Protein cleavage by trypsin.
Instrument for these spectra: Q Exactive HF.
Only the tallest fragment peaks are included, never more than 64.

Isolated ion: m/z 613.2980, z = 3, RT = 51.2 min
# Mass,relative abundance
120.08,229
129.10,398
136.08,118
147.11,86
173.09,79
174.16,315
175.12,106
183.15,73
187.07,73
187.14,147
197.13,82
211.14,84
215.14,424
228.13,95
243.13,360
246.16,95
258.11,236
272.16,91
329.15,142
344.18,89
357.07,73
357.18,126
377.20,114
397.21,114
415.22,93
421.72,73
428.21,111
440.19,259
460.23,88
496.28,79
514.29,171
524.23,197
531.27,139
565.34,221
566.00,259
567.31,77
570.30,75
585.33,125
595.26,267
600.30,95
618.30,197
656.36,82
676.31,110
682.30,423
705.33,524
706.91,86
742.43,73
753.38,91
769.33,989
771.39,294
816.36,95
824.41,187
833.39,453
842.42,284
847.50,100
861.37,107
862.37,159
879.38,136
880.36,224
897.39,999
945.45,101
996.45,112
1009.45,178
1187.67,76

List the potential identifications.
1. IETAVAADAVQSSAM[Oxidation]MAR [90%]
2. IETAVAADAVQSSAMM[Oxidation]AR [10%]
Too few site-determining ions to place the modification firmly.

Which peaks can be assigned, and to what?
175.12 -> y(1) | 246.16 -> y(2) | 377.20 -> y(3) | 524.23 -> y(4) | 595.26 -> y(5) | 682.30 -> y(6) | 769.33 -> y(7) | 897.39 -> y(8) | 996.45 -> y(9) | 243.13 -> b(2) | 344.18 -> b(3) | 415.22 -> b(4) | 514.29 -> b(5) | 585.33 -> b(6) | 656.36 -> b(7) | 771.39 -> b(8) | 842.42 -> b(9) | 460.23 -> y(4)-CH4SO | 531.27 -> y(5)-CH4SO | 618.30 -> y(6)-CH4SO | 705.33 -> y(7)-CH4SO | 833.39 -> y(8)-CH4SO | 879.38 -> y(8)-H2O | 880.36 -> y(8)-NH3 | 440.19 -> y(8)-H2O++ | 397.21 -> b(4)-H2O | 496.28 -> b(5)-H2O | 567.31 -> b(6)-H2O | 753.38 -> b(8)-H2O | 824.41 -> b(9)-H2O | 215.14 -> a(2) | 173.09 -> internal TA | 187.07 -> internal AD | 228.13 -> internal VQ | 258.11 -> internal AAD | 272.16 -> internal TAV | 329.15 -> internal AADA | 357.18 -> internal VAAD

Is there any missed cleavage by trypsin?
No, none.

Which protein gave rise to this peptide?
Cell wall hydrolase (NAB2_3456, A0AAW3RB42, Lactiplantibacillus plantarum), residues 219 to 236; it is shared, with other genes numbering 3.